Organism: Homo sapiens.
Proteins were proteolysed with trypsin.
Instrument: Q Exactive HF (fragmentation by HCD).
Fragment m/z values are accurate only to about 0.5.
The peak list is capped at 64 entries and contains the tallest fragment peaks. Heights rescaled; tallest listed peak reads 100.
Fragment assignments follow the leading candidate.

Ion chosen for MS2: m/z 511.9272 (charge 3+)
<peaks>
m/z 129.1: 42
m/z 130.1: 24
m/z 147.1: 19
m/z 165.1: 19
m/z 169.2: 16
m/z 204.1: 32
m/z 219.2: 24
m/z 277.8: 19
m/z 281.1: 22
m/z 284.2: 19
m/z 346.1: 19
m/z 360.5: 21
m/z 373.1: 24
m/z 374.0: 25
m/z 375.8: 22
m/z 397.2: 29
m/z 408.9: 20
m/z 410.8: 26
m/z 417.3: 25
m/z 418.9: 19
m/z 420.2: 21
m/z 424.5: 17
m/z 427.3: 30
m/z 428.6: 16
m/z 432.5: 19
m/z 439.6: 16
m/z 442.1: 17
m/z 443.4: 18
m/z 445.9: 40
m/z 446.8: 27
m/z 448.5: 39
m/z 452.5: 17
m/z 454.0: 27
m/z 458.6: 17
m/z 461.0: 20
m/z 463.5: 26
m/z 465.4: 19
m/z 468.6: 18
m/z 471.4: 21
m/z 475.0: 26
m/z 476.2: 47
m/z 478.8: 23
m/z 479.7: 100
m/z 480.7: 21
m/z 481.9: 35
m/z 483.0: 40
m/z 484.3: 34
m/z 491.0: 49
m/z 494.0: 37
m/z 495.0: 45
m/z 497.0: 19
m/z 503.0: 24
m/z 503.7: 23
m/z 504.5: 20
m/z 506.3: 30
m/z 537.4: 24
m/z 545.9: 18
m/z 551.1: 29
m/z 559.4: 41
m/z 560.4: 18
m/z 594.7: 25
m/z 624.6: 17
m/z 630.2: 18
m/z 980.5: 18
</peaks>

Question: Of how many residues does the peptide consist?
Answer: Peptide length = 15 residues.

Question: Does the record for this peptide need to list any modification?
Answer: Yes, the peptide is modified: carbamidomethylation on C1.

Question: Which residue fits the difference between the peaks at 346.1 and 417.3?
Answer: The distance between the peaks is 71.2, which fits the residue mass of alanine (A), 71.0.

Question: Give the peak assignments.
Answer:
129.1,y1-H2O
147.1,y1
204.1,y2
277.8,y6²⁺
284.2,b4²⁺
346.1,y4
417.3,y5
481.9,b9-H2O²⁺
484.3,y11²⁺
491.0,b9²⁺
559.4,b10²⁺
594.7,b11²⁺
630.2,b12²⁺
980.5,b9

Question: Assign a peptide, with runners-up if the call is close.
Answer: C[+57.0215]HLRPGSTAHAAAGK
Est. probability: 99%

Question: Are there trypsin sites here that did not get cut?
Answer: No site was missed.